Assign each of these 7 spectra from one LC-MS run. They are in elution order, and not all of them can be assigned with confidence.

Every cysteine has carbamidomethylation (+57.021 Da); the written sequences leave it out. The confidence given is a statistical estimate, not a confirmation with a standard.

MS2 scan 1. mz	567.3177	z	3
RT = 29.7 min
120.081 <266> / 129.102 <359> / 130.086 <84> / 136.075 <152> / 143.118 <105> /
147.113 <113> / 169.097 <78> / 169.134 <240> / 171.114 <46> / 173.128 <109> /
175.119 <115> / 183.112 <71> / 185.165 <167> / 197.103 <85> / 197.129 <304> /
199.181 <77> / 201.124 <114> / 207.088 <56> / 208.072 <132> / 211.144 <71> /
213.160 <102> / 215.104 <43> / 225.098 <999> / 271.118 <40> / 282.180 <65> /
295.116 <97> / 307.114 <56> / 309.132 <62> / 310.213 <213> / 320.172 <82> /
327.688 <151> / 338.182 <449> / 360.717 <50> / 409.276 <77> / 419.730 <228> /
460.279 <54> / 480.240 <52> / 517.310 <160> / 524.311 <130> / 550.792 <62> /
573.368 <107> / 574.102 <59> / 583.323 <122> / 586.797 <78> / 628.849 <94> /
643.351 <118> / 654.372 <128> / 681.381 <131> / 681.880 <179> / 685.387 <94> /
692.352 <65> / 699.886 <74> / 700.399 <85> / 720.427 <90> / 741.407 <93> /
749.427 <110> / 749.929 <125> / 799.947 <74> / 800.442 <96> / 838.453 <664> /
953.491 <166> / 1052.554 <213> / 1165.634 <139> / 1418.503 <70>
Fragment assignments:
225.098  b2
838.453  y8
338.182  b3
197.129  internal PV
169.134  internal PV-CO
419.730  y8^2+
310.213  internal LPV
1052.554  y10
681.880  y13^2+ isotope
185.165  internal VI-CO
953.491  y9
517.310  y5
327.688  y6^2+
1165.634  y11
681.381  y13^2+
524.311  internal PVIVD
654.372  y6
583.323  y11^2+
175.119  y1
143.118  internal GI-CO
213.160  internal VI
741.407  y7
197.103  a2
320.172  b3-H2O
211.144  internal LP
207.088  b2-H2O
171.114  internal GI
215.104  internal VD
Assignment: SHLPVIVDPSHATGIR picked at isotope +1
Match confidence: almost certain
Other possibilities: none
Calculated mass: 1697.9213 Da; Organism: Anaerostipes caccae

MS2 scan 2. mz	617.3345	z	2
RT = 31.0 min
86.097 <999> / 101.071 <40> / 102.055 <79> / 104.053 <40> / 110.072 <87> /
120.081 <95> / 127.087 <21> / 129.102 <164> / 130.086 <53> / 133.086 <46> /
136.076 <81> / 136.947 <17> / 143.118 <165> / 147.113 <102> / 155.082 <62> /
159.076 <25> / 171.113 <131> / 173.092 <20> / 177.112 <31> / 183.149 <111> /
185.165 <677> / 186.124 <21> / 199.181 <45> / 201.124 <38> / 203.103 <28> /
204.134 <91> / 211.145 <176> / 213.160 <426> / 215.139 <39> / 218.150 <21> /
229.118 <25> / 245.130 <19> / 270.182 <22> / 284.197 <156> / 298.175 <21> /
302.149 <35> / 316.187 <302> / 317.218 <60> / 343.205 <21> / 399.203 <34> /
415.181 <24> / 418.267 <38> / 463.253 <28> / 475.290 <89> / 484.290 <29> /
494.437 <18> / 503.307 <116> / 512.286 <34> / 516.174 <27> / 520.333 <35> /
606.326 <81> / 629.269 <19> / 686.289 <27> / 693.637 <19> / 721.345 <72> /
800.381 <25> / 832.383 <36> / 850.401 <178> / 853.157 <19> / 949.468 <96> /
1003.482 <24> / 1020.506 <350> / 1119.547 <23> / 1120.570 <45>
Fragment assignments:
86.097  L/I immonium
185.165  a2
213.160  b2
1020.506  y10
850.401  y8
143.118  internal VA-CO
129.102  y1-H2O
284.197  b3
171.113  internal VA
147.113  y1
949.468  y9
204.134  y2
475.290  y5
606.326  y6
102.055  E immonium
721.345  y7
317.218  y3
130.086  y1-NH3
104.053  M immonium
215.139  internal TL
418.267  y4
201.124  internal VE-CO
832.383  y8-H2O
229.118  internal VE
159.076  internal GT
1003.482  y10-NH3
415.181  internal AVED
270.182  internal VAV
186.124  y2-H2O
Assignment: IVAVEDMGTLGK picked at isotope +1
Match confidence: almost certain
Other possibilities: none
Calculated mass: 1231.6482 Da; Organism: Anaerostipes caccae

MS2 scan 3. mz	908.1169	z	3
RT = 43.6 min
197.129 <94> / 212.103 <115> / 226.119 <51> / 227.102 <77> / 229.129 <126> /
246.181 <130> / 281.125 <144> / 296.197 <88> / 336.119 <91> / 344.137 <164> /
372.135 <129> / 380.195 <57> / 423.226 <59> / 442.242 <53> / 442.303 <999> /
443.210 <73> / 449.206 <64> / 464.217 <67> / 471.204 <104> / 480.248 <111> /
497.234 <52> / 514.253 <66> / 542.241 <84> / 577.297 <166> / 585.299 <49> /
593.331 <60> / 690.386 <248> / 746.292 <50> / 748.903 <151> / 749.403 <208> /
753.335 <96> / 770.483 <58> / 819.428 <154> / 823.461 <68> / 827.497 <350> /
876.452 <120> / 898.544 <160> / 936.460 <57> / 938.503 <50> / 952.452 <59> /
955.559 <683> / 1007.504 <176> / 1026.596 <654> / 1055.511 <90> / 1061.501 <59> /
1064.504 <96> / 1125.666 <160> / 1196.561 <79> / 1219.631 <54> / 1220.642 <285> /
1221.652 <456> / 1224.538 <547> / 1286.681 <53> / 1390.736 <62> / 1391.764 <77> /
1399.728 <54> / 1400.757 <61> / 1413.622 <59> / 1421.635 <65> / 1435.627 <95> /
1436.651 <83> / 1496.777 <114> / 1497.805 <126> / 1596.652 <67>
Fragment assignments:
442.303  y4
955.559  y10
1026.596  y11
1224.538  b11
827.497  y8
690.386  b6
749.403  y16^2+ isotope
1007.504  b9
577.297  b5
898.544  y9
1125.666  y12
819.428  b7
748.903  y16^2+
246.181  y2
372.135  internal GCPG
876.452  b8
212.103  internal PGG
1496.777  y16
471.204  internal PGGCV
1064.504  b10
1435.627  b14
197.129  internal PV
336.119  internal N[Deamidated]GY
296.197  internal PVV
542.241  internal PGGCVA
227.102  b2-NH3
464.217  b4
449.206  internal N[Deamidated]GYL
770.483  y7
1399.728  y15
226.119  b2-H2O
Assignment: KN[Deamidated]GYLIEGMGCPGGCVAGAGTNIPVVK picked at isotope +2
Match confidence: highly likely
Other possibilities: none
Calculated mass: 2719.3132 Da; Organism: Anaerostipes caccae

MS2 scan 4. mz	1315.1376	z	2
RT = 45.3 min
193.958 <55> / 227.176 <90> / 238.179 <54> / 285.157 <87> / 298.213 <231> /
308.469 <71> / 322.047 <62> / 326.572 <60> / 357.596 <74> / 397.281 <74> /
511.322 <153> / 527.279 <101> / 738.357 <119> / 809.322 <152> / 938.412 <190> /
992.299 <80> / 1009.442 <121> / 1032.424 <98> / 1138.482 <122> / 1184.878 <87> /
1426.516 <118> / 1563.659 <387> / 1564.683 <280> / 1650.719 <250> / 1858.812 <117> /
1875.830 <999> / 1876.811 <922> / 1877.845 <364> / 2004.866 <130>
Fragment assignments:
1875.830  y16
1563.659  y13
1650.719  y14
298.213  b3
938.412  y16^2+
511.322  b5
809.322  y6
2004.866  y17
1138.482  y9
1009.442  y8
1858.812  y16-NH3
227.176  b2
285.157  internal AVN
397.281  b4
Assignment: IIAVNLEPQSPEQAESLCDCLNK picked at isotope +1
Match confidence: almost certain
Other possibilities: none
Calculated mass: 2627.2571 Da; Organism: Anaerostipes caccae

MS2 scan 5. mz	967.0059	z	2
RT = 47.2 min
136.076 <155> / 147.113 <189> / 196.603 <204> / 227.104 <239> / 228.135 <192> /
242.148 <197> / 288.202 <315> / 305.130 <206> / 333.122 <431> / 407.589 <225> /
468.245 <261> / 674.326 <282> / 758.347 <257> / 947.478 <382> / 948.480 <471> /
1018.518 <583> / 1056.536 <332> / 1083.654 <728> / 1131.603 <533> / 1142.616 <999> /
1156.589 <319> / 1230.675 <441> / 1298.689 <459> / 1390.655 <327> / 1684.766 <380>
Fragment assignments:
1018.518  y11
1131.603  y12
948.480  y10 isotope
1230.675  y13
947.478  y10
1156.589  b11
468.245  internal PELQ
147.113  y1
136.076  Y immonium
Assignment: AYPELQVIAGNVATAEGTK picked at isotope +1
Match confidence: more likely than not
Other possibilities: AYPELQ[Deamidated]VIAGNVATAEGTK [less likely]
A deamidated peptide is hard to tell from a heavier isotope of the unmodified one.
Organism: Anaerostipes caccae

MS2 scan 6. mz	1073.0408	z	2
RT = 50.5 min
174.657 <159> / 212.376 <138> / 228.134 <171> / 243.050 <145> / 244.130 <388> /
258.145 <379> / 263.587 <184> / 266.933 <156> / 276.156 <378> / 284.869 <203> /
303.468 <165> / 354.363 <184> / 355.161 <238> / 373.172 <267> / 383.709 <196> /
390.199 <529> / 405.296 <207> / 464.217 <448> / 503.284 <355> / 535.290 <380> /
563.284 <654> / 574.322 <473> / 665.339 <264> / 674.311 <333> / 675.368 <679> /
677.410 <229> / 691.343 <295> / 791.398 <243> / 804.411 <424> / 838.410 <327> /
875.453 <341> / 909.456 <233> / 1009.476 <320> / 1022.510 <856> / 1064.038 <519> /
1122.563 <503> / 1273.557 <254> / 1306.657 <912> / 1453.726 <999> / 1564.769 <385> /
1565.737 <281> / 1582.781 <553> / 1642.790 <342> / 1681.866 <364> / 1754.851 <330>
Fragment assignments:
1453.726  y13
1306.657  y12
1022.510  y9
675.368  y6
563.284  b5
390.199  y3
1122.563  b10
574.322  y5
464.217  b4
804.411  y7
244.130  b2
1564.769  y14-NH3
535.290  a5
258.145  y2-H2O
276.156  y2
503.284  y4
875.453  y8
674.311  b6-NH3
838.410  b7
1009.476  b9
691.343  b6
373.172  y3-NH3
791.398  y14^2+
228.134  internal VQ
Assignment: KDGYVQFGNIFAETALNEK picked at isotope +1
Match confidence: almost certain
Other possibilities: none
Calculated mass: 2143.0586 Da; Organism: Anaerostipes caccae

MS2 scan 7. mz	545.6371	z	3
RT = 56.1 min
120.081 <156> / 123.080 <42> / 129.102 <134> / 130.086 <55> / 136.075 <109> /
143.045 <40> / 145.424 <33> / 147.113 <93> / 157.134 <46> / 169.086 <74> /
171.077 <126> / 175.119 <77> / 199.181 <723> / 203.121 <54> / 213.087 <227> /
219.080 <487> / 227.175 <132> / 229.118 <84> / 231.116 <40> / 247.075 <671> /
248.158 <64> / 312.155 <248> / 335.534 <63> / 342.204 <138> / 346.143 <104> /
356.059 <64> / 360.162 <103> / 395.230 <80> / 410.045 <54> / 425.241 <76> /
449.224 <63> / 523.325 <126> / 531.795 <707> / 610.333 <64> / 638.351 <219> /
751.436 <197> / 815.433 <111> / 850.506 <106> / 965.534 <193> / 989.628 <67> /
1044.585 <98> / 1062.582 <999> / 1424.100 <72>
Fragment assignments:
1062.582  y9
199.181  a2
531.795  y9^2+
247.075  internal DM
219.080  internal DM-CO
312.155  internal VPD
213.087  internal PD
638.351  y5
751.436  y6
965.534  y8
120.081  F immonium
342.204  b3
129.102  y1-H2O
227.175  b2
523.325  y4
850.506  y7
346.143  internal DMV
360.162  internal LDM
1044.585  y9-H2O
147.113  y1
229.118  internal LD
395.230  y3
425.241  internal PDVI
248.158  y2
130.086  y1-NH3
203.121  internal MV-CO
231.116  internal MV
Assignment: LLDMVPDVIDKFTK picked at isotope +1
Match confidence: almost certain
Other possibilities: none
Calculated mass: 1632.8797 Da; Organism: Anaerostipes caccae

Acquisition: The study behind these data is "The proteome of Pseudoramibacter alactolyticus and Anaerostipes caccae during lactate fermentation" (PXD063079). Species in the dataset: Anaerostipes caccae and Pseudoramibacter alactolyticus. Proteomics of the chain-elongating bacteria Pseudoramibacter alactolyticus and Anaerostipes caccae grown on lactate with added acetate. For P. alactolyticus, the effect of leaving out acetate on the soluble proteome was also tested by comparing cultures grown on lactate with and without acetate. Sample conditions: material: cells; time: mid-exponential phase. For digestion, trypsin was used. Which instrument and fragmentation? Q Exactive and HCD.